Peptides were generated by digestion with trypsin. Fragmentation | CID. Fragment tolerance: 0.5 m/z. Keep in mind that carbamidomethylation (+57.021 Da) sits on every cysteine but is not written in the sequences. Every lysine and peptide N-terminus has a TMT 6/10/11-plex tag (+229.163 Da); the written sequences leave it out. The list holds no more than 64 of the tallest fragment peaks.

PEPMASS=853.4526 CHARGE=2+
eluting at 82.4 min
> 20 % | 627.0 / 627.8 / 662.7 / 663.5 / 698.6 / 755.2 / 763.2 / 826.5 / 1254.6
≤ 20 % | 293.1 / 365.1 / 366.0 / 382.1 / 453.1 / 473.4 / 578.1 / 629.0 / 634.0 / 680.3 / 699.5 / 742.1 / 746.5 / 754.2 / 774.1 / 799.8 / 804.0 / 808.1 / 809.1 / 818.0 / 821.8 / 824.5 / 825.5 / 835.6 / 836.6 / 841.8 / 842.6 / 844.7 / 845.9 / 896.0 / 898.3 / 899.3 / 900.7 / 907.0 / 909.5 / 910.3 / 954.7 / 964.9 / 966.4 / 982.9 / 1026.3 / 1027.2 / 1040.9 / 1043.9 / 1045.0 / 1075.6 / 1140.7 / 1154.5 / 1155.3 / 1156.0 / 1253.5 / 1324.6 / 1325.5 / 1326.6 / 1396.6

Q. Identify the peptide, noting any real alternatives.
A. ELAQQVQQVAAEY
Certainty: secure, 99%

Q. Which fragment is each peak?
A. y2-H2O 293.1, y3 382.1, y4 453.1, y6 680.3, y7 808.1, b6 898.3, b8 1154.5, b9 1253.5, b10 1324.6